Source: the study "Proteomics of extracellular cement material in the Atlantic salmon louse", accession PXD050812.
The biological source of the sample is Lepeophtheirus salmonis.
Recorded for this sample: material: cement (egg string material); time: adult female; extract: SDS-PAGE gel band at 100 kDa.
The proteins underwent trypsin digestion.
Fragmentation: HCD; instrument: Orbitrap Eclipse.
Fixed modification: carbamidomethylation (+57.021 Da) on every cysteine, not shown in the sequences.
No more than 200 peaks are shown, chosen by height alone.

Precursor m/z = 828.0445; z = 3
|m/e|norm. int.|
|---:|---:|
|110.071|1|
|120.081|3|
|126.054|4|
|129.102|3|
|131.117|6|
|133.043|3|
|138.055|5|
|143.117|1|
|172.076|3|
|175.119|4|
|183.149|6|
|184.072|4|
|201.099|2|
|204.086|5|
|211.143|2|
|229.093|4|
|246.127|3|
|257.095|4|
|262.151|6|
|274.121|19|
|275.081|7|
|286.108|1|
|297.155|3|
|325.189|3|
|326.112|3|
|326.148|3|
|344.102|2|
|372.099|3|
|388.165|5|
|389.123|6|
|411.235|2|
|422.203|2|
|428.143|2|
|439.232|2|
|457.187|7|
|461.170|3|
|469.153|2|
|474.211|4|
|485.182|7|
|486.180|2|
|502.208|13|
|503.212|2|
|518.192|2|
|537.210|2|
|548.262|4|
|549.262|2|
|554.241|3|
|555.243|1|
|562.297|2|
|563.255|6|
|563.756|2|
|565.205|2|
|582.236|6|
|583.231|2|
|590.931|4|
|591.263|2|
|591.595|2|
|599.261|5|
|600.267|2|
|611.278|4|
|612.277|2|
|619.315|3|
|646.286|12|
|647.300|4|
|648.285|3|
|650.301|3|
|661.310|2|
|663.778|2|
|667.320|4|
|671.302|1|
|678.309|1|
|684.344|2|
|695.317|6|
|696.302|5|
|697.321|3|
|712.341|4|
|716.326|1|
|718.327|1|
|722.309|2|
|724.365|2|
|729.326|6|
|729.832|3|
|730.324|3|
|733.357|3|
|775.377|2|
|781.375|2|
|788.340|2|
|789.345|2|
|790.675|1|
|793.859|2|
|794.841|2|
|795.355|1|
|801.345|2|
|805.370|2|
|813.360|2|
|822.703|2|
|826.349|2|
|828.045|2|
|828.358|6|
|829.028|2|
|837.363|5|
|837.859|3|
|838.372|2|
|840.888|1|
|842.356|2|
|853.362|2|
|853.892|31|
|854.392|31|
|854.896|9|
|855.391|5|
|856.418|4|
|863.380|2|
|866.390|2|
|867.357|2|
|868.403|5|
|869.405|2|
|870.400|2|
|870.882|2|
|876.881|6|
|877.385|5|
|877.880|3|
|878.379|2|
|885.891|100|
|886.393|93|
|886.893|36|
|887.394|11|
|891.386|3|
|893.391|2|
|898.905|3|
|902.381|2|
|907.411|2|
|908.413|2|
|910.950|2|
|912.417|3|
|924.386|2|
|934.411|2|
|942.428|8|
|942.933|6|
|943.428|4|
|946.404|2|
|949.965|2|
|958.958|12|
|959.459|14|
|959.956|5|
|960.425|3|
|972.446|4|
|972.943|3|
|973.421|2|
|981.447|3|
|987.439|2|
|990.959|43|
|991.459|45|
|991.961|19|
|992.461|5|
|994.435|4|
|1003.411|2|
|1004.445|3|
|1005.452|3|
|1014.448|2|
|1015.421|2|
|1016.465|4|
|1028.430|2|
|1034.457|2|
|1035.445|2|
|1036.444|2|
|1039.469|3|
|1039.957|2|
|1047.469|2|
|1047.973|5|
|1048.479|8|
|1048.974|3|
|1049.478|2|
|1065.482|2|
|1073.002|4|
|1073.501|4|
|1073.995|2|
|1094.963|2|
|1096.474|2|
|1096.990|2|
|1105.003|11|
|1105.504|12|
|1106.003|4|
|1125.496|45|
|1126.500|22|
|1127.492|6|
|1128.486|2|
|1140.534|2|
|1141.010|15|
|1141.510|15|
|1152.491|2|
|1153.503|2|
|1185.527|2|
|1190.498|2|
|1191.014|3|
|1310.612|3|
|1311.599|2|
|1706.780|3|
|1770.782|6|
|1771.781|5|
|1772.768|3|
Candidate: LCNNPIPSEM(ox)GKPCSGLGYESR
Estimated probability: 0.99
Theoretical neutral mass: 2481.1087 Da
Precursor error: +1.2 ppm
Matched intensity: 73%
Backbone bonds with an ion: 16 of 21
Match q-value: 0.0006
Neutral mass: 2481.112 Da
What each peak is:
133.04  imm. C(cam)
175.12  y1
183.15  PI-CO internal
201.10  NN-CO internal
211.14  PI internal
229.09  NN internal
246.13  a2
262.15  y2
274.12  b2
275.08  CN internal
325.19  NPI internal
326.15  NNP internal
388.17  b3
389.12  CNN internal
439.23  NNPI internal
461.17  PSEM(ox) internal
474.21  a4
485.18  b4-NH3
502.21  b4
503.21  b4+i
518.19  PSEM(ox)G internal
554.24  y10-H2O²⁺
563.26  y10²⁺
563.76  y10²⁺+i
582.24  b5-NH3
599.26  b5
600.27  b5+i
611.28  y5
612.28  y5+i
646.29  PSEM(ox)GK internal
647.30  y12-NH3²⁺
671.30  PIPSEM(ox) internal
684.34  a6
695.32  b6-NH3
712.34  b6
724.37  y6
729.33  y13²⁺
729.83  y13²⁺+i
781.38  y7
793.86  y14²⁺
805.37  y15-CH4SO²⁺
828.05  p³⁺
837.36  y15²⁺
837.86  y15²⁺+i
842.36  b15-H2O²⁺
853.89  y16-CH4SO²⁺
854.39  y16-CH4SO²⁺+i
854.90  y16-CH4SO²⁺+2i
855.39  y16-CH4SO²⁺+3i
868.40  y8
869.41  y8+i
870.88  b16-H2O²⁺
876.88  y16-H2O²⁺
877.39  y16-H2O²⁺+i
877.88  y16-H2O²⁺+2i
878.38  y16-H2O²⁺+3i
885.89  y16²⁺
886.39  y16²⁺+i
886.89  y16²⁺+2i
887.39  y16²⁺+3i
942.43  y17²⁺
942.93  y17²⁺+i
943.43  y17²⁺+2i
958.96  y18-CH4SO²⁺
959.46  y18-CH4SO²⁺+i
959.96  y18-CH4SO²⁺+2i
990.96  y18²⁺
991.46  y18²⁺+i
991.96  y18²⁺+2i
992.46  y18²⁺+3i
1039.47  y19-NH3²⁺
1047.97  y19²⁺
1048.48  y19²⁺+i
1048.97  y19²⁺+2i
1049.48  y19²⁺+3i
1073.00  y20-CH4SO²⁺
1073.50  y20-CH4SO²⁺+i
1074.00  y20-CH4SO²⁺+2i
1096.47  y20-NH3²⁺
1105.00  y20²⁺
1105.50  y20²⁺+i
1106.00  y20²⁺+2i
1125.50  y10
1126.50  y10+i
1310.61  y12
1706.78  y16-CH4SO
1770.78  y16
1771.78  y16+i